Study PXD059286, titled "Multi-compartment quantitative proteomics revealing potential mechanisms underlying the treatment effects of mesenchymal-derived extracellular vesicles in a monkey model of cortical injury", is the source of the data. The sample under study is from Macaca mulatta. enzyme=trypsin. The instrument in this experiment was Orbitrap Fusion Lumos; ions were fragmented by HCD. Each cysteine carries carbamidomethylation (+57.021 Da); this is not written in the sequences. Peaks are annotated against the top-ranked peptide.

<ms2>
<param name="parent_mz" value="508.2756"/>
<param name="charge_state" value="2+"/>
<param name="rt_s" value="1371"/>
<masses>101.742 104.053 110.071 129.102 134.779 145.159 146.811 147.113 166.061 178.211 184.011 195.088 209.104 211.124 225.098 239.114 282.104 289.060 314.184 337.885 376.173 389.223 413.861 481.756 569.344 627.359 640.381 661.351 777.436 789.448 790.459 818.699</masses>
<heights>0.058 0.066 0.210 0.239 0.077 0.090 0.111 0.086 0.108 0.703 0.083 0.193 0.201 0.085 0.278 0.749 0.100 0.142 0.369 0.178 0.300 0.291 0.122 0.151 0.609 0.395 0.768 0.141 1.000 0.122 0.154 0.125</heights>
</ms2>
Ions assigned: 569.344 = y5; 640.381 = y6 +A; 777.436 = y7 +H; 389.223 = y7^2; 239.114 = b2 +TH; 376.173 = b3 +H; 209.104 = int. HA; 110.071 = immonium H
Best hit: THHAPLSPR
Conf.: probable, 90%
Molecular formula: C44H70N16O12
Mass error: +0.7 ppm
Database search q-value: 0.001